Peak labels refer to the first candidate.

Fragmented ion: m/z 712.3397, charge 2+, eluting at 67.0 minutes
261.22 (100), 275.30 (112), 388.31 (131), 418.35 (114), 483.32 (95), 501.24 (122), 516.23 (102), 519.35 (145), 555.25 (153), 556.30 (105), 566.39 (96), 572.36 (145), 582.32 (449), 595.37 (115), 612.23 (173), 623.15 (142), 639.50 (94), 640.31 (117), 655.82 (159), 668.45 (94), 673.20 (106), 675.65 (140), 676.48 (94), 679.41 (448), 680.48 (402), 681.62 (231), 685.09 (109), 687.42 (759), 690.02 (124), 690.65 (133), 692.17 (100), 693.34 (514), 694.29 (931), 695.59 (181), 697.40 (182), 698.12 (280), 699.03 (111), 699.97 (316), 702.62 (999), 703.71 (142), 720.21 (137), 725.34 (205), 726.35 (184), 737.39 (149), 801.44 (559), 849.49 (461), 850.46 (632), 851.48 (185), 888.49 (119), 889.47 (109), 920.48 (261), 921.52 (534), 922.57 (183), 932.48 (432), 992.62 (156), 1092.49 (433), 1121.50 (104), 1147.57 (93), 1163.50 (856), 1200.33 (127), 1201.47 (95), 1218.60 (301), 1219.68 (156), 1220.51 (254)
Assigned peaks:
261.22  b(2)
418.35  y(4)
501.24  y(5)-H2O
519.35  y(5)
572.36  y(6)-H2O
582.32  y(11)^2
595.37  a(5)
623.15  b(5)
655.82  y(12)^2
687.42  y(7)
720.21  b(6)-NH3
737.39  b(6)
801.44  y(8)
888.49  b(8)-NH3
932.48  y(9)
1092.49  y(10)
1121.50  b(10)
1163.50  y(11)
1220.51  b(11)
Match: IFAC[Carbamidomethyl]MNPATDVGK - firm, 99%
Modifications: carbamidomethylation on C4 | Formula: C61H98N16O19S2 | Explained intensity: 34% | Bond coverage: 10 of 12 | Source protein: Midasin (MDN1, Q12019) | Taxon: Saccharomyces cerevisiae | Precursor neutral mass: 1422.665 Da | Order taken from the database: P7-A8, G12-K13

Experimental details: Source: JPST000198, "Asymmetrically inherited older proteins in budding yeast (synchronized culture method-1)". Source organism: Saccharomyces cerevisiae. The sample: material: mother cells; treatment: alpha-factor synchronization; time: one cell cycle after G1 release; fraction: fraction 11. The digesting enzyme was trypsin. Measured on LTQ Orbitrap. Fragment masses are of low resolution, good to about 0.5 m/z.